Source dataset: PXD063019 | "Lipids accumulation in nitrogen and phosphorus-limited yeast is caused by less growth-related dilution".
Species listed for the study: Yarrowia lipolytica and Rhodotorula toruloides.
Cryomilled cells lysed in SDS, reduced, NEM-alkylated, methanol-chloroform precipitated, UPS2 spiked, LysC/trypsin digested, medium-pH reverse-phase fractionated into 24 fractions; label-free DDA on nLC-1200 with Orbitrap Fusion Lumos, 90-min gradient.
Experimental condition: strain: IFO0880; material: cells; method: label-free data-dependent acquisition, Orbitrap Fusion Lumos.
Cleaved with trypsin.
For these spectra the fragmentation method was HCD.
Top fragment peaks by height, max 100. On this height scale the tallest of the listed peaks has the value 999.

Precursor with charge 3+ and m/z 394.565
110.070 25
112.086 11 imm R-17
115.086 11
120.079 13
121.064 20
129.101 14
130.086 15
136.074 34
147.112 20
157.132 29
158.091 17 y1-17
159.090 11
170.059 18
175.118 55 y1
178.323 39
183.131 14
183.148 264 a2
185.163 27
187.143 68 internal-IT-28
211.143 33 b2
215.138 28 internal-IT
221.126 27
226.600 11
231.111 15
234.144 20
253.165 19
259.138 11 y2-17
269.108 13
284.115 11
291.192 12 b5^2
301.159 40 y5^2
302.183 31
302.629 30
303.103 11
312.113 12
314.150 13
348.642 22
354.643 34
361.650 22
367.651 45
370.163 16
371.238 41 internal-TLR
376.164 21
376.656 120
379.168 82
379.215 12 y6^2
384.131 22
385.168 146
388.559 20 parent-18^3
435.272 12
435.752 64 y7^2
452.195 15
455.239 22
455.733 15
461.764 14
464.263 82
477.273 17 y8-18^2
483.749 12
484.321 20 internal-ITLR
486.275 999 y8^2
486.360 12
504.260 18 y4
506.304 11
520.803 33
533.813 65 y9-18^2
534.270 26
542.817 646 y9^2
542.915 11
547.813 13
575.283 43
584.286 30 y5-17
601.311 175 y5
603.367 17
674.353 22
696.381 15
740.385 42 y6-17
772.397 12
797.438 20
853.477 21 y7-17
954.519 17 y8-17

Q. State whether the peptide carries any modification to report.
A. No modifications to list.

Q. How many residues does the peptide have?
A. The peptide has 10 residues.

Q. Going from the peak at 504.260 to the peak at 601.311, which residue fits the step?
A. Gap 97.051: proline (P), residue mass 97.053.

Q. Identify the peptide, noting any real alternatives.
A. {"PITLRPPMTR": "firm"}

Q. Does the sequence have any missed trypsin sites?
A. No.

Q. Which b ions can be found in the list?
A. b2 and b5.

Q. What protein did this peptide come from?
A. Large ribosomal subunit protein bL21m (RHTO0S_13e02498g, A0A061BA82, Rhodotorula toruloides), residues 199 to 208; it is shared, with other genes numbering 2.